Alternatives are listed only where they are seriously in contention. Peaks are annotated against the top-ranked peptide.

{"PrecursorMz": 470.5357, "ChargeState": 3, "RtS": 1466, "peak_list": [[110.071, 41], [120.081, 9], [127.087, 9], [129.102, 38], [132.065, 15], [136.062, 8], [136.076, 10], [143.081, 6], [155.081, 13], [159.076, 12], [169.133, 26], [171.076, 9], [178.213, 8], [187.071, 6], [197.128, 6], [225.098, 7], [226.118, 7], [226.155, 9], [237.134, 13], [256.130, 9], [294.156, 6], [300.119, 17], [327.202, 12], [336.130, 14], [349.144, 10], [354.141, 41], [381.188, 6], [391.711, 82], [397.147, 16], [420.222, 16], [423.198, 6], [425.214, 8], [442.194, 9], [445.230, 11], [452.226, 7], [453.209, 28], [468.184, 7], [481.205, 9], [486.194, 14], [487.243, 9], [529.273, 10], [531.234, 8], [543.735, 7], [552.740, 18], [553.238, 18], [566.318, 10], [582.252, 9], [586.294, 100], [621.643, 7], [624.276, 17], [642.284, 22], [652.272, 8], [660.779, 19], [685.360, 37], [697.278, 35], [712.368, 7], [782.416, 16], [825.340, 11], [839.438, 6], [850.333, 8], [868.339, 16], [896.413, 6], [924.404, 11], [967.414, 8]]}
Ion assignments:
486.194  y5
642.284  y7
354.141  b3
453.209  b4
582.252  b5
697.278  b6
349.144  b6++
825.340  b8
924.404  b9
531.234  b10++
660.779  b13++
187.071  y2-H2O
468.184  y5-H2O
624.276  y7-H2O
336.130  b3-H2O
425.214  a4
896.413  a9
294.156  internal-GVH
381.188  internal-GVHS
397.147  internal-HSGD
481.205  internal-HVED
110.071  imm(H)
Top hit: SEHVEDAGVHSGDA (99%)
Modifications: none | Elemental formula: C56H84N18O25 | Intensity explained: 34% | Species: Homo sapiens | Observed mass: 1408.585 Da

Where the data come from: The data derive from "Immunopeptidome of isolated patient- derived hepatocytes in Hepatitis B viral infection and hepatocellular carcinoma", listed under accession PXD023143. Sample species: Homo sapiens. Experimental condition: extract: HLA-I bound peptides (immunoprecipitation). Digestion enzyme: none used. MS/MS on Orbitrap Fusion Lumos, fragmentation by HCD.